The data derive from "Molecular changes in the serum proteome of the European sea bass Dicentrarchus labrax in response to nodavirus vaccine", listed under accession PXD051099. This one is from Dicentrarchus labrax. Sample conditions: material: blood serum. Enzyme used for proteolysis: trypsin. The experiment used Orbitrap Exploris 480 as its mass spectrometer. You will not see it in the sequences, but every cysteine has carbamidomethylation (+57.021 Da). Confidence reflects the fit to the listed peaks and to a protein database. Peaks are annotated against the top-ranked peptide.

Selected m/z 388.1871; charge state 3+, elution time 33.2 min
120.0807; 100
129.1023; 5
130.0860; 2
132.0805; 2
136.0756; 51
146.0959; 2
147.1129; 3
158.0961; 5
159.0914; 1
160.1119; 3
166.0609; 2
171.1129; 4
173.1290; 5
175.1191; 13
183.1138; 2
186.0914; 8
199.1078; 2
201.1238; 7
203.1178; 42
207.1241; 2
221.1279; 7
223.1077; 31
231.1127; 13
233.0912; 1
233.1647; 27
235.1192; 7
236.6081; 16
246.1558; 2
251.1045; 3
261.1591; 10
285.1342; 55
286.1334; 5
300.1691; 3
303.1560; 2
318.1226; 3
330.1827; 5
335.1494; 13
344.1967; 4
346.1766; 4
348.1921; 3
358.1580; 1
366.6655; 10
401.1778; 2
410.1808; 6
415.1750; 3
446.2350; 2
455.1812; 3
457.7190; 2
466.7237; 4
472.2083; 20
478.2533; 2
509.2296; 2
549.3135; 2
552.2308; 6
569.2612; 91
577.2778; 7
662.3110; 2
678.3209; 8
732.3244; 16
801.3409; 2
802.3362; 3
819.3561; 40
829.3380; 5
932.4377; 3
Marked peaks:
- y1+, 175.1191
- y2+, 335.1494
- y3+, 472.2083
- y3++, 236.6081
- y4+, 569.2612
- y4++, 285.1342
- y5+, 732.3244
- y5++, 366.6655
- y6+, 819.3561
- y6++, 410.1808
- y7+, 932.4377
- y7++, 466.7237
- b2+, 231.1127
- b3+, 344.1967
- y2-NH3+, 318.1226
- y3-NH3+, 455.1812
- y4-NH3+, 552.2308
- y6-H2O+, 801.3409
- y6-NH3+, 802.3362
- y6-H2O++, 401.1778
- y7-H2O++, 457.7190
- a2+, 203.1178
- int LS-CO, 173.1290
- int LS-H2O, 183.1138
- int LS, 201.1238
- int PH-CO, 207.1241
- int SY-CO, 223.1077
- int SY-H2O, 233.0912
- int FL-CO, 233.1647
- int PH, 235.1192
- int SY, 251.1045
- int FL, 261.1591
- int FLS-H2O, 330.1827
- int FLS, 348.1921
- imm(F), 120.0807
- imm(Y), 136.0756
Proposed peptide: T[-18.0106]FLSYPHCR [90%]
Modified residues: dehydration on T1 | Calculated monoisotopic mass: 1161.5389 Da | Explained intensity: 87% | Backbone bonds with an ion: 7 of 8 | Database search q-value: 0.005 | From protein: NTR domain-containing protein (A0A8C4F0G1) | Organism: Dicentrarchus labrax | Neutral mass: 1161.539 Da | Residues the ladder does not order: T1-F2